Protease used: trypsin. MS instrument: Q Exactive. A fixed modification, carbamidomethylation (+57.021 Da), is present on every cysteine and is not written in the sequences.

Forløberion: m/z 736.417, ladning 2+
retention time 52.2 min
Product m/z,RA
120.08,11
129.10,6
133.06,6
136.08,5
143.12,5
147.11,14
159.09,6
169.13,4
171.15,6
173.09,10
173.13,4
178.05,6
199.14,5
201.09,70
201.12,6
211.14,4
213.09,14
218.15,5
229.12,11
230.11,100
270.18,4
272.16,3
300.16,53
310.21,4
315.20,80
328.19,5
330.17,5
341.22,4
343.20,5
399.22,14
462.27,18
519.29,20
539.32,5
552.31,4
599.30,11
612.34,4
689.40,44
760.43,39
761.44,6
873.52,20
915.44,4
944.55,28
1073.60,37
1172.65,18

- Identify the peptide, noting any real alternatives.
  AEVVEALAGLGFPAK, probability 90%

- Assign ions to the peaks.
  120.08  immonium F
129.10  y1-H2O
147.11  y1
171.15  int VV-CO
173.09  a2
199.14  int VV
201.09  b2
201.12  y2-NH3
218.15  y2
229.12  int EV
272.16  a3
300.16  b3
315.20  y3
328.19  int EVV
399.22  b4
462.27  y4
519.29  y5
599.30  b6
689.40  y7
760.43  y8
873.52  y9
944.55  y10
1073.60  y11

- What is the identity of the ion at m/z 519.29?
  m/z 519.29 corresponds to y5, i.e. the last 5 residues (GFPAK), charge 1+.

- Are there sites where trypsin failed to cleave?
  Missed cleavages: none.

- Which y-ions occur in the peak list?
  y1, y2, y3, y4, y5, y7, y8, y9, y10 and y11.